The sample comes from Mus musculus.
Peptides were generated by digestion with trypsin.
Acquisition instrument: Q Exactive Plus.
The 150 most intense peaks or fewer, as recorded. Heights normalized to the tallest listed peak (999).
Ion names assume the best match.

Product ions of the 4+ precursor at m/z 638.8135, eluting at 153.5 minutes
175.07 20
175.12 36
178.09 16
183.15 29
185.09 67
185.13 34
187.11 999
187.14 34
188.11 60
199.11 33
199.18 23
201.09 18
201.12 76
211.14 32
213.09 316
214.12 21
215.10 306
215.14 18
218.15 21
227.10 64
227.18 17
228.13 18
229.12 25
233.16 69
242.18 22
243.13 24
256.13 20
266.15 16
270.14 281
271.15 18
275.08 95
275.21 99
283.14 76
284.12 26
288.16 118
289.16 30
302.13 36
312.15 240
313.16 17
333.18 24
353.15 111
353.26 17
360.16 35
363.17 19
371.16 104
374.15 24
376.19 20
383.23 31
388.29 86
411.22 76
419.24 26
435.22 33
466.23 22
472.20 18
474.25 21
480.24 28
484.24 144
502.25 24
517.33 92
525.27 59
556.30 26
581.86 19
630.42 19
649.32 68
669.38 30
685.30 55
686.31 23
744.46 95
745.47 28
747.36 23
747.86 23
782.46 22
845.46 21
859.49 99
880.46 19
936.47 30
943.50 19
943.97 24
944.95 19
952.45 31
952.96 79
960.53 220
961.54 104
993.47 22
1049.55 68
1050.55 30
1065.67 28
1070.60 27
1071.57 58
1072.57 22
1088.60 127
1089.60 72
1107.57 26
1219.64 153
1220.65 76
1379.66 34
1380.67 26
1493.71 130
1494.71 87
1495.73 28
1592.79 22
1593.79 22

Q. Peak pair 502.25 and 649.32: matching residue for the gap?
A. With a residue mass of 147.07, phenylalanine (F) matches the gap of 147.07.

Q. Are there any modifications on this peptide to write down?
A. Yes. Modification entry: carbamidomethylation on C12.

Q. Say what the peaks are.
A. 175.07 (SS internal) | 185.09 (PD-CO internal) | 187.11 (a2) | 188.11 (a2 isotope) | 201.12 (SL internal) | 213.09 (PD internal) | 214.12 (VN internal) | 215.10 (b2) | 215.14 (LE-CO internal) | 228.13 (NL internal) | 242.18 (LK internal) | 243.13 (LE internal) | 270.14 (SSL-H2O internal) | 271.15 (SSL-H2O internal isotope) | 275.08 (NC(cam) internal) | 275.21 (y2) | 284.12 (b3-H2O) | 288.16 (SSL internal) | 289.16 (SSL internal isotope) | 302.13 (b3) | 312.15 (PDV internal) | 313.16 (PDV internal isotope) | 360.16 (FPD internal) | 371.16 (b4-H2O) | 374.15 (VNC(cam) internal) | 388.29 (y3) | 411.22 (PDVV internal) | 435.22 (SSLF internal) | 474.25 (a5) | 484.24 (b5-H2O) | 502.25 (b5) | 517.33 (y4) | 525.27 (PDVVN internal) | 630.42 (y5) | 649.32 (b6) | 685.30 (PDVVNC(cam) internal) | 744.46 (y6) | 745.47 (y6 isotope) | 747.36 (y12^2) | 747.86 (y12^2 isotope) | 859.49 (y7) | 943.50 (y8-NH3) | 943.97 (y16-NH3^2) | 960.53 (y8) | 961.54 (y8 isotope) | 1070.60 (y9-H2O) | 1071.57 (y9-NH3) | 1072.57 (y9-NH3 isotope) | 1088.60 (y9) | 1089.60 (y9 isotope) | 1219.64 (y10) | 1220.65 (y10 isotope) | 1379.66 (y11) | 1380.67 (y11 isotope) | 1493.71 (y12) | 1494.71 (y12 isotope) | 1592.79 (y13) | 1593.79 (y13 isotope)

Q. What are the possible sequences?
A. DVSSLFPDVVNC(cam)MQTDNLELKK
Certainty: 0.99

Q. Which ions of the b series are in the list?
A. b2, b3, b5 and b6.

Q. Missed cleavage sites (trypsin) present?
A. 1, namely after K21.

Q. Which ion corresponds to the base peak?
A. m/z 187.11 is assigned as a2, that is, the first 2 residues (DV), charge 1+, minus CO.